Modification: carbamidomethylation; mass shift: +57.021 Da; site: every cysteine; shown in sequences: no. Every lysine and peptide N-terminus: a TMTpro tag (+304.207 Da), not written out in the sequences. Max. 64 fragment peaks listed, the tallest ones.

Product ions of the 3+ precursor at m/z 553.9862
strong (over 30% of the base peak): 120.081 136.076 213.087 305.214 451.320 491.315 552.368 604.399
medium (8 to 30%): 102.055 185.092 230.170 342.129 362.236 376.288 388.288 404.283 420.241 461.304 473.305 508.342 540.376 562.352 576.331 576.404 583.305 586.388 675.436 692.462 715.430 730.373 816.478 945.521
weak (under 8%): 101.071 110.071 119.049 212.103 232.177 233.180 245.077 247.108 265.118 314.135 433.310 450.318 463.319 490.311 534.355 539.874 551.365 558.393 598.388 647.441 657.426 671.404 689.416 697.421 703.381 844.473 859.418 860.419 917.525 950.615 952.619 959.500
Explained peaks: {"y1 +K": 451.32, "y2 +T": 552.37, "y3 +Y": 715.43, "y4 +E": 844.47, "y5 +D": 959.50, "b1 +V": 404.28, "b2 +S": 491.32, "b3 +I": 604.40, "b5 +PD": 816.48, "b6 +E": 945.52, "y1-H2O": 433.31, "y2-H2O": 534.36, "y3-H2O": 697.42, "b2-H2O": 473.31, "b3-H2O": 586.39, "a1": 376.29, "a2": 463.32, "a3": 576.40, "a6": 917.53, "internal PD-CO": 185.09, "internal PD": 213.09, "internal DE": 245.08, "internal YT-H2O": 247.11, "internal YT": 265.12, "internal PDE": 342.13, "imm. E": 102.06, "imm. Y": 136.08, "cleaved tag": 305.21}
Peptide: VSIPDEYTK (almost certain)
PTMs: only the fixed ones
Theoretical neutral mass: 1658.9376 Da
Precursor mass error: -0.5 ppm
Explained intensity: 64%
Bond coverage: 8 of 8
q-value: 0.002
Protein: DNA helicase B (Helb, Q6NVF4)
Position in protein: 60-68
Neutral mass: 1658.937 Da
Stretches of unproven order: none

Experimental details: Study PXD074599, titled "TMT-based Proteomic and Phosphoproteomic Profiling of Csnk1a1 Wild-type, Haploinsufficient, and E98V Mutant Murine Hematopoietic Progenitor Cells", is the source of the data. Sampled organism(s): Mus musculus. SDS lysis, PAC/SP3 Lys-C/trypsin digestion, TMTpro 16-plex labelling and pooling, Ti-IMAC phosphoenrichment, high-pH fractionation (46 proteome or 12 phospho fractions), Evosep One 60 SPD, Orbitrap Exploris 480 positive Top10 DDA with HCD. Sample conditions: material: hematopoietic progenitor cells; extract: total proteome; mixed genotypes: Csnk1a1 wild type, heterozygous floxed, haploinsufficient, E98V mutant; fraction: 28. The peptides come from proteins digested with trypsin. Fragmentation: HCD; instrument: Orbitrap Exploris 480.